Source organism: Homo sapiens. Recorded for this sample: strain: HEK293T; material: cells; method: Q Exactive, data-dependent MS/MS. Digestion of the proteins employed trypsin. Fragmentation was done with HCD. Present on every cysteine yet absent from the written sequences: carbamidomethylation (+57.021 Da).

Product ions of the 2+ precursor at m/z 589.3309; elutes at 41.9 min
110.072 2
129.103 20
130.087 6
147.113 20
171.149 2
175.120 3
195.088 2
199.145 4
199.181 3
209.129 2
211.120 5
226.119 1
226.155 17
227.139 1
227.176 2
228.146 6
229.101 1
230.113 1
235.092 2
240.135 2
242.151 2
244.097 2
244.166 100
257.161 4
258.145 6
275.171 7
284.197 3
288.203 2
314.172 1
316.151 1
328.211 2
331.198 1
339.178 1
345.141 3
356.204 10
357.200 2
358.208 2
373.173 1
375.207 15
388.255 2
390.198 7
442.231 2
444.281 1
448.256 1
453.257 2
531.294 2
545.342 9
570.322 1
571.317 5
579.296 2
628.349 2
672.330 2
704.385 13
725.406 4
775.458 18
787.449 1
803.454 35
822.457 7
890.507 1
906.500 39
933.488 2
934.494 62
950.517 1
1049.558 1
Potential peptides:
1. ARQPPPGVMPK | 99%
Modifications: none
Chemical formula: C52H88N16O13S
Error: +3.0 ppm
Explained intensity: 81%
From protein: CCR4-NOT transcription complex subunit 1 (CNOT1, A5YKK6)
Protein positions: 684-694
Measured neutral mass: 1176.647 Da
Order not shown by the fragments: A1-R2
Ion assignments:
110.072 2 unassigned
129.103 20 y1-H2O
130.087 6 y1-NH3
147.113 20 y1
171.149 2 unassigned
175.120 3 unassigned
195.088 2 unassigned
199.145 4 unassigned
199.181 3 unassigned
209.129 2 unassigned
211.120 5 b2-NH3
226.119 1 internal-QP
226.155 17 y2-H2O
227.139 1 y2-NH3
227.176 2 unassigned
228.146 6 b2
229.101 1 internal-MP
230.113 1 unassigned
235.092 2 unassigned
240.135 2 unassigned
242.151 2 unassigned
244.097 2 unassigned
244.166 100 y2
257.161 4 unassigned
258.145 6 unassigned
275.171 7 unassigned
284.197 3 unassigned
288.203 2 unassigned
314.172 1 unassigned
316.151 1 unassigned
328.211 2 a3
331.198 1 unassigned
339.178 1 b3-NH3
345.141 3 unassigned
356.204 10 b3
357.200 2 unassigned
358.208 2 unassigned
373.173 1 unassigned
375.207 15 y3
388.255 2 unassigned
390.198 7 unassigned
442.231 2 unassigned
444.281 1 unassigned
448.256 1 internal-PPPGV
453.257 2 b4
531.294 2 y5
545.342 9 unassigned
570.322 1 unassigned
571.317 5 unassigned
579.296 2 internal-PPPGVM
628.349 2 y6
672.330 2 unassigned
704.385 13 b7
725.406 4 y7
775.458 18 a8
787.449 1 unassigned
803.454 35 b8
822.457 7 y8
890.507 1 unassigned
906.500 39 a9
933.488 2 y9-NH3
934.494 62 b9
950.517 1 y9
1049.558 1 unassigned